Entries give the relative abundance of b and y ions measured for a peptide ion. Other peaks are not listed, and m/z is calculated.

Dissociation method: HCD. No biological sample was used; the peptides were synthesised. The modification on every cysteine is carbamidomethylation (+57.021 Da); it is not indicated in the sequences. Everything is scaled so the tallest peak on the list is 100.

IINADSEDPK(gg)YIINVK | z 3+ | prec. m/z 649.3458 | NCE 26
147.113  5 "y(1)"
227.175  24 "b(2)"
246.181  3 "y(2)"
341.218  8 "b(3)"
360.224  10 "y(3)"
412.255  3 "b(4)"
473.308  9 "y(4)"
527.282  3 "b(5)"
544.827  54 "y(8)²⁺"
586.392  10 "y(5)"
602.340  8 "y(9)²⁺"
666.862  2 "y(10)²⁺"
710.378  6 "y(11)²⁺"
749.456  15 "y(6)"
767.891  12 "y(12)²⁺"
803.410  21 "y(13)²⁺"
858.384  8 "b(8)"
860.431  100 "y(14)²⁺"
916.973  25 "y(15)²⁺"
991.594  3 "y(7)"
1088.646  22 "y(8)"
1203.673  9 "y(9)"
1332.716  3 "y(10)"
1360.638  3 "b(11)"
1419.748  2 "y(11)"
1534.775  1 "y(12)"

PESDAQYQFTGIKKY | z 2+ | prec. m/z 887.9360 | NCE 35
182.081  4 "y(1)"
227.103  100 "b(2)"
310.176  77 "y(2)"
314.135  42 "b(3)"
429.162  52 "b(4)"
438.271  68 "y(3)"
500.199  17 "b(5)"
551.355  9 "y(4)"
608.377  26 "y(5)"
628.257  11 "b(6)"
709.424  33 "y(6)"
791.321  11 "b(7)"
856.493  30 "y(7)"
984.551  17 "y(8)"
1147.615  24 "y(9)"

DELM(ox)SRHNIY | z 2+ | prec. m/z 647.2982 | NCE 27
182.081  6 "y(1)"
245.077  22 "b(2)"
295.165  4 "y(2)"
358.161  8 "b(3)"
443.198  9 "b(7)²⁺"
468.721  8 "y(7)²⁺"
500.219  100 "b(8)²⁺"
505.196  2 "b(4)"
525.263  19 "y(8)²⁺"
546.267  4 "y(4)"
556.761  54 "b(9)²⁺"
589.785  6 "y(9)²⁺"
702.368  2 "y(5)"
748.329  6 "b(6)"
789.400  14 "y(6)"
885.388  11 "b(7)"
936.436  11 "y(7)"
999.431  8 "b(8)"
1049.520  5 "y(8)"
1112.515  4 "b(9)"

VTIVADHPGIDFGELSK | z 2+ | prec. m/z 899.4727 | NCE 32
147.113  78 "y(1)"
201.123  49 "b(2)"
234.145  67 "y(2)"
314.207  26 "b(3)"
347.229  32 "y(3)"
413.276  18 "b(4)"
533.293  13 "y(5)"
599.340  15 "b(6)"
600.306  13 "y(11)²⁺"
657.820  7 "y(12)²⁺"
680.361  39 "y(6)"
693.338  15 "y(13)²⁺"
736.399  40 "b(7)"
742.873  23 "y(14)²⁺"
795.388  15 "y(7)"
799.415  14 "y(15)²⁺"
965.494  17 "y(9)"
1003.557  7 "b(10)"
1062.547  100 "y(10)"
1118.584  15 "b(11)"
1199.605  26 "y(11)"
1314.632  27 "y(12)"
1385.670  31 "y(13)"
1451.717  26 "b(14)"
1484.738  17 "y(14)"
1564.801  14 "b(15)"
1651.833  6 "b(16)"

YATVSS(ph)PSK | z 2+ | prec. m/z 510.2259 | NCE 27
147.113  3 "y(1)"
235.108  55 "b(2)"
331.198  14 "y(3)"
336.155  13 "b(3)"
393.176  5 "y(7)²⁺"
435.224  1 "b(4)"
498.196  3 "y(4)"
585.228  31 "y(5)"
684.296  22 "y(6)"
785.344  100 "y(7)"
856.381  28 "y(8)"

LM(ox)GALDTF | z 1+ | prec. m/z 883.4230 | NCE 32
166.086  4 "y(1)"
261.127  51 "b(2)"
267.134  18 "y(2)"
318.148  78 "b(3)"
382.161  5 "y(3)"
389.185  100 "b(4)"
495.245  3 "y(4)"
502.269  17 "b(5)"
566.282  3 "y(5)"
617.296  10 "b(6)"
623.304  4 "y(6)"
718.344  4 "b(7)"

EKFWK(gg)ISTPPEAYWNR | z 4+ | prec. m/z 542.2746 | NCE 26
175.119  4 "y(1)"
238.124  7 "y(3)²⁺"
258.145  4 "b(2)"
289.162  19 "y(2)"
319.656  28 "y(4)²⁺"
355.174  7 "y(5)²⁺"
405.213  7 "b(3)"
411.221  5 "b(9)³⁺"
468.222  4 "y(7)²⁺"
475.241  100 "y(3)"
516.749  34 "y(8)²⁺"
567.801  11 "b(8)²⁺"
591.293  7 "b(4)"
616.327  10 "b(9)²⁺"
638.305  66 "y(4)"
664.854  5 "b(10)²⁺"
709.342  52 "y(5)"
729.375  22 "b(11)²⁺"
764.893  30 "b(12)²⁺"
838.384  16 "y(6)"
935.437  17 "y(7)"
1134.594  12 "b(8)"

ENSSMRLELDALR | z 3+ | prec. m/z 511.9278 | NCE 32
175.119  21 "y(1)"
244.093  7 "b(2)"
288.203  9 "y(2)"
359.240  47 "y(3)"
474.267  53 "y(4)"
493.293  25 "y(8)²⁺"
558.813  45 "y(9)²⁺"
587.351  48 "y(5)"
602.329  55 "y(10)²⁺"
645.845  100 "y(11)²⁺"
702.867  22 "y(12)²⁺"
716.394  12 "y(6)"
829.478  9 "y(7)"

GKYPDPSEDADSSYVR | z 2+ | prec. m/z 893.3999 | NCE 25
175.119  6 "y(1)"
186.124  36 "b(2)"
349.187  59 "b(3)"
446.240  4 "b(4)"
524.283  1 "y(4)"
561.267  47 "b(5)"
611.315  17 "y(5)"
613.270  23 "y(11)²⁺"
670.784  6 "y(12)²⁺"
719.310  75 "y(13)²⁺"
797.379  13 "y(7)"
800.842  98 "y(14)²⁺"
874.394  1 "b(8)"
912.406  7 "y(8)"
989.421  5 "b(9)"
1041.448  4 "y(9)"
1128.480  5 "y(10)"
1175.485  7 "b(11)"
1225.533  100 "y(11)"
1340.560  9 "y(12)"
1437.613  96 "y(13)"
1600.676  7 "y(14)"

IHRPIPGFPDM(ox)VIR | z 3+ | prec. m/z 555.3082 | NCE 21
175.119  3 "y(1)"
251.150  6 "b(2)"
309.198  8 "b(5)²⁺"
357.724  4 "b(6)²⁺"
373.697  100 "y(6)²⁺"
386.235  12 "b(7)²⁺"
407.251  4 "b(3)"
447.231  7 "y(7)²⁺"
459.769  81 "b(8)²⁺"
508.295  3 "b(9)²⁺"
524.268  35 "y(9)²⁺"
534.307  21 "y(4)"
565.809  3 "b(10)²⁺"
617.388  24 "b(5)"
629.337  1 "y(11)²⁺"
649.334  9 "y(5)"
707.387  15 "y(12)²⁺"
745.403  1 "b(13)²⁺"
746.387  76 "y(6)"
771.462  18 "b(7)"
775.917  10 "y(13)²⁺"
893.455  3 "y(7)"
918.531  47 "b(8)"
950.476  6 "y(8)"
1047.529  3 "y(9)"